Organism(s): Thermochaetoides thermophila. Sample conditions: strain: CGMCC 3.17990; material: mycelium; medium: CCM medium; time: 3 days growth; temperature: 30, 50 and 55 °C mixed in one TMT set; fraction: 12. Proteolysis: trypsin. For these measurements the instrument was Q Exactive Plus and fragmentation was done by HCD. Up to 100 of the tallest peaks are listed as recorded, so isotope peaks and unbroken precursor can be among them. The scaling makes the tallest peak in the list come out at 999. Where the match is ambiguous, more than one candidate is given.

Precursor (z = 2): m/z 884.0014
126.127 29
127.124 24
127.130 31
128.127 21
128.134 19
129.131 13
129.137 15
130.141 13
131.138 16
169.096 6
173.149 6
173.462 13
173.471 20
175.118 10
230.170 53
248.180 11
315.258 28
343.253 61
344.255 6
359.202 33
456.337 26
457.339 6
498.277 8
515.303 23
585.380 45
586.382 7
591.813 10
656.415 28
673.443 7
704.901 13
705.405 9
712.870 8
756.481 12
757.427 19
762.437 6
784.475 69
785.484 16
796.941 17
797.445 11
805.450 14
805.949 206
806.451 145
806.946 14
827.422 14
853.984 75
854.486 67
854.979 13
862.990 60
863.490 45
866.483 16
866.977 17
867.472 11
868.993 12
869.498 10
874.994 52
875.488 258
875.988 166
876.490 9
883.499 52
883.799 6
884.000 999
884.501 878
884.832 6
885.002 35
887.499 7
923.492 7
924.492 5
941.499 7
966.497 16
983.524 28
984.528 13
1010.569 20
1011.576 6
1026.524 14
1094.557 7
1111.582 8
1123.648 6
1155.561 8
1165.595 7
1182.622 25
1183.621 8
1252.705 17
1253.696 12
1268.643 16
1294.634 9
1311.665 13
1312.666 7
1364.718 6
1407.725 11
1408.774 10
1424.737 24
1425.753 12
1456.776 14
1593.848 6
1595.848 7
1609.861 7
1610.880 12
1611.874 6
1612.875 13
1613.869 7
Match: [TMT6plex]-IIEAQPELERPSR
Est. probability: 0.99
PTMs: a TMT 6/10/11-plex tag on the N-terminus
Chemical formula: C74[13C]4H132N21[15N]O24
Explained intensity: 77%
Bond coverage: 10 of 12
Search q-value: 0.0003
Taxon: Chaetomium thermophilum
Precursor neutral mass: 1765.988 Da
Residues whose order the peaks leave open: P6-E7, P11-S12
Marked peaks: 175.118 is y(1), 359.202 is y(3), 515.303 is y(4), 757.427 is y(6), 983.524 is y(8), 1111.582 is y(9), 1182.622 is y(10), 591.813 is y(10)^2+, 1311.665 is y(11), 1424.737 is y(12), 712.870 is y(12)^2+, 343.253 is b(1), 456.337 is b(2), 585.380 is b(3), 656.415 is b(4), 784.475 is b(5), 1010.569 is b(7), 1123.648 is b(8), 1252.705 is b(9), 704.901 is b(10)^2+, 796.941 is b(12)^2+, 498.277 is y(4)-NH3, 966.497 is y(8)-NH3, 1094.557 is y(9)-NH3, 1165.595 is y(10)-NH3, 1294.634 is y(11)-NH3, 1407.725 is y(12)-NH3, 315.258 is a(1), 756.481 is a(5), 874.994 is parent-H2O^2+, 875.488 is parent-NH3^2+, 884.000 is parent^2+, 230.170 is tag ion, 126.127 is reporter ion, 127.124 is reporter ion, 127.130 is reporter ion, 128.127 is reporter ion, 128.134 is reporter ion, 129.131 is reporter ion, 129.137 is reporter ion, 130.141 is reporter ion, 131.138 is reporter ion, 344.255 is b(1) 13C, 457.339 is b(2) 13C, 586.382 is b(3) 13C, 705.405 is b(10)^2+ 13C, 785.484 is b(5) 13C, 797.445 is b(12)^2+ 13C, 875.988 is parent-NH3^2+ 13C, 876.490 is parent-NH3^2+ 13C2, 884.501 is parent^2+ 13C, 885.002 is parent^2+ 13C2, 984.528 is y(8) 13C, 1011.576 is b(7) 13C, 1183.621 is y(10) 13C, 1312.666 is y(11) 13C, 1425.753 is y(12) 13C